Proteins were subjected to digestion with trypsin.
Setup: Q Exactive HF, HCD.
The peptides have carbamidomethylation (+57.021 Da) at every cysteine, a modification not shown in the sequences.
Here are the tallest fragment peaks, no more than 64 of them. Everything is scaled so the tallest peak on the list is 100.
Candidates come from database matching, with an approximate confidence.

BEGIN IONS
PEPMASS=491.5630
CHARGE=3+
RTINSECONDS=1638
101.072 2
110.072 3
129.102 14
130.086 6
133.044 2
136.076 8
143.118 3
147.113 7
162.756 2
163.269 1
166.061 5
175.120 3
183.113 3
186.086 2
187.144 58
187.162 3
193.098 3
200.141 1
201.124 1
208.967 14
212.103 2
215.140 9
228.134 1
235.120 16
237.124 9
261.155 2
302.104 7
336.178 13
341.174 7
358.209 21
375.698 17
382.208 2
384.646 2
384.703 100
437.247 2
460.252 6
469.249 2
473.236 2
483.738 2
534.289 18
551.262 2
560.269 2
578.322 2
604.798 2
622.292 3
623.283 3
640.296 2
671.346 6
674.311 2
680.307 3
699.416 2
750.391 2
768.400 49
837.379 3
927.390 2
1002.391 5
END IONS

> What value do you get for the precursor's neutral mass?
The m/z less the proton mass (1.00728), all multiplied by 3, is 1471.667 Da.

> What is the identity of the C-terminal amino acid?
K, that is, lysine.

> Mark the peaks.
147.11 (y1) | 261.16 (y2) | 358.21 (y3) | 473.24 (y4) | 237.12 (y4 2+) | 560.27 (y5) | 674.31 (y6) | 837.38 (y7) | 623.28 (y11 2+) | 680.31 (y12 2+) | 228.13 (b2) | 129.10 (y1-H2O) | 130.09 (y1-NH3) | 200.14 (a2) | 110.07 (imm H) | 136.08 (imm Y)

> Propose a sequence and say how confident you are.
LNDGHVYNSDPNK
Estimated confidence: 0.99

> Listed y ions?
y1, y2, y3, y4, y5, y6, y7, y11 and y12.

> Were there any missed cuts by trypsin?
No missed sites.